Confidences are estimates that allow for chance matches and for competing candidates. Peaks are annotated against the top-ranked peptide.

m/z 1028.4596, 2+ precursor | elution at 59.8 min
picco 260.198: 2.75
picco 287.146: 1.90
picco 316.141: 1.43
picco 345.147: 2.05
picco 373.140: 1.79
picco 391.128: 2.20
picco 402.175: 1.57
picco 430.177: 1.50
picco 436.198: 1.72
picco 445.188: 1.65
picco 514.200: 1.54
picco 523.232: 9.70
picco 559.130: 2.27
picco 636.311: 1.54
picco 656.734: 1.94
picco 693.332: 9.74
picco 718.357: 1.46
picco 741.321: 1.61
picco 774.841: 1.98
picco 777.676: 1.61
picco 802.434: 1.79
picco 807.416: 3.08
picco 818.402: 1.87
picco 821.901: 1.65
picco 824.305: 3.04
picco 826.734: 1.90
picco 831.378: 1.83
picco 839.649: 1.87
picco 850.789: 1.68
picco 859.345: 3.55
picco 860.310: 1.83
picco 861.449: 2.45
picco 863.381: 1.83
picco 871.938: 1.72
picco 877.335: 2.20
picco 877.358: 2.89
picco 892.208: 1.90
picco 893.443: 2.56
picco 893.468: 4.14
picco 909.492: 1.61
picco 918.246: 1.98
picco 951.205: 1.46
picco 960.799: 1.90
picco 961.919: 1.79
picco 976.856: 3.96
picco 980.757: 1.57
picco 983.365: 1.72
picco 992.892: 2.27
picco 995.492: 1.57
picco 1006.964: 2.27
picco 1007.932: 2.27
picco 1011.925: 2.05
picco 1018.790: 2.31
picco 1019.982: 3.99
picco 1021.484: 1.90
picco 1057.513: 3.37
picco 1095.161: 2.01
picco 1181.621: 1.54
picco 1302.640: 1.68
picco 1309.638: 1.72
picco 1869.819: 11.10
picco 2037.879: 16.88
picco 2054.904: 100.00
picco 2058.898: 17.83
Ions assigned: {"436.198": "y3", "523.232": "y4", "636.311": "y5", "693.332": "y6", "893.443": "y8", "1869.819": "y16", "430.177": "b4-H2O"}
Best match: SVTC[Carbamidomethyl]EGNQWTSLGLSC[Carbamidomethyl]TR
Confidence: 90%
Other possibilities: none
Theoretical neutral mass: 2054.9150 Da; Precursor mass error: -5.0 ppm; Precursor neutral mass: 2054.905 Da; Residues the ladder does not order: S1-V2, T3-T10, S11-L12, C16-R18

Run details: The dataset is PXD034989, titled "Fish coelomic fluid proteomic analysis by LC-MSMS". Protease for the digest: trypsin. Analysis was carried out on timsTOF Pro.